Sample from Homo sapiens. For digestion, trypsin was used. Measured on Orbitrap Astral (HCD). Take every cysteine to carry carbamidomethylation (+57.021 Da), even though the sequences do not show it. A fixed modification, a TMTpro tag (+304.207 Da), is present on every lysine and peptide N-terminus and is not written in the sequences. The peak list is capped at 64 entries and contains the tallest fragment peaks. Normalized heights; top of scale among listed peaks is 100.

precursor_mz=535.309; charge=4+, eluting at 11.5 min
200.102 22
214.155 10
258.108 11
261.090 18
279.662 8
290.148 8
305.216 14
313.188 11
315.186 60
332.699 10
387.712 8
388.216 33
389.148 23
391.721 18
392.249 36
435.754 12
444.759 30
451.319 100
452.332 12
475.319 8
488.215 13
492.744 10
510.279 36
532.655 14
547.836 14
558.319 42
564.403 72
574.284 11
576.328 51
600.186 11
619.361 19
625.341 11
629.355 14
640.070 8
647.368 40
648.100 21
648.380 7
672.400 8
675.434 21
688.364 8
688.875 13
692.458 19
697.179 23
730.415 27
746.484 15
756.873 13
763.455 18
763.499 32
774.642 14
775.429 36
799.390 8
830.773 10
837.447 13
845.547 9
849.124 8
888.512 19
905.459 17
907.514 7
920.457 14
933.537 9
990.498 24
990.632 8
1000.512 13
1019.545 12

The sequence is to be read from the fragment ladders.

Precursor neutral mass is 2137.207 Da (m/z 535.309, charge state 4+).

The y ions, taken from the C-terminus, build up from water plus a proton (19.018):
y1 451.319: +432.301 = K(+304.21)
y2 564.403: +113.084 = L/I
y3 692.458: +128.055 = Q
y4 763.499: +71.041 = A
y6 990.632: +227.133 = a gap that fits A + R, or L/I + N, or Q + V (order open)
Delta (MH+ - last y): 1147.58 = a gap, left open

Here is the b series, read from the N-terminus and starting from a proton (1.007):
b1 392.249: +391.242 = S with the terminal +304.21
b3 576.328: +184.079 = a gap that fits P + S (order open)
b4 647.368: +71.040 = A
b5 775.429: +128.061 = Q
b6 888.512: +113.083 = L/I
b7 1019.545: +131.033 = M

Joining the ladders at b 1019.545 and y 990.632: 129.04 = E

From these steps alone: S(184.079 Da)AQLME(227.133 Da)AQLK. Leu and Ile weigh the same, so both are written L.

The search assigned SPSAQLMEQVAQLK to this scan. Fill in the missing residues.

PS accounts for the 184.079 gap (calc. 184.085).
QV accounts for the 227.133 gap (calc. 227.127).
Whole peptide: calculated 2137.206 Da, measured 2137.207.

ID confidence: 99%
Fragment matches:
internal AQ	200.102
internal EQ	258.108
internal ME	261.090
cleaved tag	305.216
internal AQL	313.188
internal MEQ	389.148
b(1)	392.249
y(1)	451.319
internal MEQV	488.215
b(3)-H2O	558.319
y(2)	564.403
b(3)	576.328
b(4)-H2O	629.355
b(4)	647.368
y(3)-NH3	675.434
y(3)	692.458
y(4)-NH3	746.484
y(4)	763.499
b(5)	775.429
y(5)-NH3	845.547
b(6)	888.512
y(6)	990.632
b(7)	1019.545